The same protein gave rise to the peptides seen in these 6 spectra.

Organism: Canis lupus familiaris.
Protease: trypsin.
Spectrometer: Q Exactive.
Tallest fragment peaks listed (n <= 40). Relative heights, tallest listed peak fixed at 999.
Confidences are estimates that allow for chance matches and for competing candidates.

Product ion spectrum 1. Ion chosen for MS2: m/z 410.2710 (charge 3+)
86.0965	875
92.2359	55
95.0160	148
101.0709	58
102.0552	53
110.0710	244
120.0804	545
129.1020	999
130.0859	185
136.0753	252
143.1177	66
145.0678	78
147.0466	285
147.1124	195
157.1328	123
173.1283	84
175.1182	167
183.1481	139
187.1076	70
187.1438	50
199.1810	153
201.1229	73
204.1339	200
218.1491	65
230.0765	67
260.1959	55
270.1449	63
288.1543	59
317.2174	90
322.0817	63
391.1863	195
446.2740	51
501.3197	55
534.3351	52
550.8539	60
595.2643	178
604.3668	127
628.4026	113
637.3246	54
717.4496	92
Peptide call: KVGVKLSSLLGK (confidence 99%)
Fragment assignments:
86.0965	875	imm(L/I)
92.2359	55	none
95.0160	148	none
101.0709	58	none
102.0552	53	none
110.0710	244	none
120.0804	545	none
129.1020	999	y(1)-H2O
130.0859	185	y(1)-NH3
136.0753	252	none
143.1177	66	none
145.0678	78	none
147.0466	285	none
147.1124	195	y(1)
157.1328	123	none
173.1283	84	none
175.1182	167	none
183.1481	139	none
187.1076	70	y(2)-NH3
187.1438	50	none
199.1810	153	none
201.1229	73	none
204.1339	200	y(2)
218.1491	65	none
230.0765	67	none
260.1959	55	none
270.1449	63	internal LSS-H2O
288.1543	59	internal LSS
317.2174	90	y(3)
322.0817	63	none
391.1863	195	none
446.2740	51	none
501.3197	55	y(10)++
534.3351	52	none
550.8539	60	y(11)++
595.2643	178	none
604.3668	127	y(6)
628.4026	113	none
637.3246	54	none
717.4496	92	y(7)

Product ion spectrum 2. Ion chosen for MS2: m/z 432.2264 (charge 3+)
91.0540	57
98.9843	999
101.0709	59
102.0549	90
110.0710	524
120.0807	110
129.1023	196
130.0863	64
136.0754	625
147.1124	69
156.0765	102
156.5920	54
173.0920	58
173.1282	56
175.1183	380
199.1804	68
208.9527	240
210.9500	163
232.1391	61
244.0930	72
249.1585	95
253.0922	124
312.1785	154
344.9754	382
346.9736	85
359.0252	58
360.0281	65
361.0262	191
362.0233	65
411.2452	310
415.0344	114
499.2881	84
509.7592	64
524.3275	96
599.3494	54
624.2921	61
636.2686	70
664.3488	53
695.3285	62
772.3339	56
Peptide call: YLHDNQIVHR (confidence 99%)
Fragment assignments:
91.0540	57	none
98.9843	999	none
101.0709	59	imm(Q)
102.0549	90	none
110.0710	524	imm(H)
120.0807	110	none
129.1023	196	none
130.0863	64	none
136.0754	625	imm(Y)
147.1124	69	none
156.0765	102	none
156.5920	54	y(2)++
173.0920	58	none
173.1282	56	none
175.1183	380	y(1)
199.1804	68	none
208.9527	240	none
210.9500	163	none
232.1391	61	none
244.0930	72	none
249.1585	95	a(2)
253.0922	124	none
312.1785	154	y(2)
344.9754	382	none
346.9736	85	none
359.0252	58	none
360.0281	65	none
361.0262	191	none
362.0233	65	none
411.2452	310	y(3)
415.0344	114	none
499.2881	84	none
509.7592	64	y(8)++
524.3275	96	y(4)
599.3494	54	none
624.2921	61	none
636.2686	70	none
664.3488	53	none
695.3285	62	none
772.3339	56	none

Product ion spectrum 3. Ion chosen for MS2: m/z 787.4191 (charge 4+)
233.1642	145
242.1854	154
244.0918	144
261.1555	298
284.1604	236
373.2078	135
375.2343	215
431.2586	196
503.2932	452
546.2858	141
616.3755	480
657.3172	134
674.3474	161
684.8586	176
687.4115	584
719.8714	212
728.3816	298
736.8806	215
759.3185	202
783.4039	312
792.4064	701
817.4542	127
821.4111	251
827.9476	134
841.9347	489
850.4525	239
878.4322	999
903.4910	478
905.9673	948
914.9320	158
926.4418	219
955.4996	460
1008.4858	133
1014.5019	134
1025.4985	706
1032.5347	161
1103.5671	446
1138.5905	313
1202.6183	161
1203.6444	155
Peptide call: LKLELDFDSHGISQVQVVLFGFQDAVNK (confidence 99%)
Fragment assignments:
233.1642	145	none
242.1854	154	b(2)
244.0918	144	internal QD
261.1555	298	y(2)
284.1604	236	none
373.2078	135	none
375.2343	215	none
431.2586	196	y(4)
503.2932	452	none
546.2858	141	y(5)
616.3755	480	none
657.3172	134	y(6)-NH3
674.3474	161	y(6)
684.8586	176	b(12)++
687.4115	584	none
719.8714	212	none
728.3816	298	b(13)++
736.8806	215	none
759.3185	202	none
783.4039	312	b(14)-H2O++
792.4064	701	b(14)++
817.4542	127	none
821.4111	251	y(7)
827.9476	134	none
841.9347	489	b(15)++
850.4525	239	none
878.4322	999	y(8)
903.4910	478	none
905.9673	948	b(16)++
914.9320	158	none
926.4418	219	none
955.4996	460	b(17)++
1008.4858	133	y(9)-NH3
1014.5019	134	none
1025.4985	706	y(9)
1032.5347	161	none
1103.5671	446	none
1138.5905	313	y(10)
1202.6183	161	none
1203.6444	155	none

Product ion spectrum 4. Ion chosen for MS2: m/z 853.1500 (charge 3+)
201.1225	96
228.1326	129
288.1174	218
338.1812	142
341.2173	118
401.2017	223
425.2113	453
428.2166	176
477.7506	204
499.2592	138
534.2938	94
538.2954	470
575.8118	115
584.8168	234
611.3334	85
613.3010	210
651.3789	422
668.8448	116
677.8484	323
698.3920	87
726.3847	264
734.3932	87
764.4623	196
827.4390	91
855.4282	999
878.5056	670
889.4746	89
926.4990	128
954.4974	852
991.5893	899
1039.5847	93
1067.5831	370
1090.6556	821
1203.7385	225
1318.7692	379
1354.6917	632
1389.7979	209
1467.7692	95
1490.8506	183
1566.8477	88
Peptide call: QRVDNIEVLTADIVINLLLSYR (confidence 98%)
Fragment assignments:
201.1225	96	internal LS
228.1326	129	internal NI
288.1174	218	internal TAD
338.1812	142	y(2)
341.2173	118	internal INL
401.2017	223	internal LTAD
425.2113	453	y(3)
428.2166	176	b(7)++
477.7506	204	b(8)++
499.2592	138	b(4)
534.2938	94	b(9)++
538.2954	470	y(4)
575.8118	115	b(10)-H2O++
584.8168	234	b(10)++
611.3334	85	b(11)-H2O++
613.3010	210	b(5)
651.3789	422	y(5)
668.8448	116	b(12)-H2O++
677.8484	323	b(12)++
698.3920	87	a(6)
726.3847	264	b(6)
734.3932	87	b(13)++
764.4623	196	y(6)
827.4390	91	none
855.4282	999	b(7)
878.5056	670	y(7)
889.4746	89	none
926.4990	128	a(8)
954.4974	852	b(8)
991.5893	899	y(8)
1039.5847	93	a(9)
1067.5831	370	b(9)
1090.6556	821	y(9)
1203.7385	225	y(10)
1318.7692	379	y(11)
1354.6917	632	b(12)
1389.7979	209	y(12)
1467.7692	95	b(13)
1490.8506	183	y(13)
1566.8477	88	b(14)

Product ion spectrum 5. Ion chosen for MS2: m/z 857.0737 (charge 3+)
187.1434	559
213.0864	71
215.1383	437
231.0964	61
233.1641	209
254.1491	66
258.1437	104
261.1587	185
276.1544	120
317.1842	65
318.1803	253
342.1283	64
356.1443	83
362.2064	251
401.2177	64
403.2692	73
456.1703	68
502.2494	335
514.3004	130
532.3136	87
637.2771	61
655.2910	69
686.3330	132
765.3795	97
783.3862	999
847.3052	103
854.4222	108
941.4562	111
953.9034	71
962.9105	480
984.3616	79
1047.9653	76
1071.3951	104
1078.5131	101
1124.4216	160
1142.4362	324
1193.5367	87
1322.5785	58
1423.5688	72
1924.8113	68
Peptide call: TLFLGIPDENFEDHSAPPSPEEK (confidence 99%)
Fragment assignments:
187.1434	559	a(2)
213.0864	71	internal PD
215.1383	437	b(2)
231.0964	61	none
233.1641	209	internal LF-CO
254.1491	66	none
258.1437	104	y(2)-H2O
261.1587	185	internal LF
276.1544	120	y(2)
317.1842	65	none
318.1803	253	internal FLG
342.1283	64	internal PDE
356.1443	83	internal PEE
362.2064	251	b(3)
401.2177	64	none
403.2692	73	none
456.1703	68	internal PDEN
502.2494	335	y(4)
514.3004	130	b(5)-H2O
532.3136	87	b(5)
637.2771	61	internal PPSPEE
655.2910	69	none
686.3330	132	y(6)
765.3795	97	y(7)-H2O
783.3862	999	y(7)
847.3052	103	none
854.4222	108	y(8)
941.4562	111	y(9)
953.9034	71	y(17)-H2O++
962.9105	480	y(17)++
984.3616	79	none
1047.9653	76	y(19)++
1071.3951	104	none
1078.5131	101	y(10)
1124.4216	160	none
1142.4362	324	none
1193.5367	87	y(11)
1322.5785	58	y(12)
1423.5688	72	none
1924.8113	68	y(17)

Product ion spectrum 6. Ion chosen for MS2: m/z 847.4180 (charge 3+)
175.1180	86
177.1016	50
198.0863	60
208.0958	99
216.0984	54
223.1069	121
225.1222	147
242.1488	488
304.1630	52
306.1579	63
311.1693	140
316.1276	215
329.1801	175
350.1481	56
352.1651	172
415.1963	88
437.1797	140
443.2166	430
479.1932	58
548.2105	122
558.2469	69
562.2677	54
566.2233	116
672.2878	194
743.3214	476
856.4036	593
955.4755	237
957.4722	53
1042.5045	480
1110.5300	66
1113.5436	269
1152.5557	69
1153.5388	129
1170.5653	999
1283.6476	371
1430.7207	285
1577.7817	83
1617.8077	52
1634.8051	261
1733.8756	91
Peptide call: LQSYWEVGFFLGASVLANDHMR (confidence 99%)
Fragment assignments:
175.1180	86	y(1)
177.1016	50	none
198.0863	60	internal QS-H2O
208.0958	99	none
216.0984	54	internal QS
223.1069	121	none
225.1222	147	b(2)-NH3
242.1488	488	b(2)
304.1630	52	internal VGF
306.1579	63	y(2)
311.1693	140	b(3)-H2O
316.1276	215	internal WE
329.1801	175	b(3)
350.1481	56	internal YW
352.1651	172	internal GFF
415.1963	88	internal WEV
437.1797	140	internal SYW
443.2166	430	y(3)
479.1932	58	internal YWE
548.2105	122	none
558.2469	69	y(4)
562.2677	54	none
566.2233	116	internal SYWE
672.2878	194	y(5)
743.3214	476	y(6)
856.4036	593	y(7)
955.4755	237	y(8)
957.4722	53	none
1042.5045	480	y(9)
1110.5300	66	b(9)
1113.5436	269	y(10)
1152.5557	69	y(11)-H2O
1153.5388	129	y(11)-NH3
1170.5653	999	y(11)
1283.6476	371	y(12)
1430.7207	285	y(13)
1577.7817	83	y(14)
1617.8077	52	none
1634.8051	261	y(15)
1733.8756	91	y(16)

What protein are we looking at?
mitogen-activated protein kinase kinase kinase (MAP3K5, A0A8C0M897).

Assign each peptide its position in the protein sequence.
QRVDNIEVLTADIVINLLLSYR (293-314), KVGVKLSSLLGK (446-457), LQSYWEVGFFLGASVLANDHMR (464-485), YLHDNQIVHR (785-794), TLFLGIPDENFEDHSAPPSPEEK (1007-1029), LKLELDFDSHGISQVQVVLFGFQDAVNK (1105-1132).

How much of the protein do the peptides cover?
117 of 1383 residues covered (8%).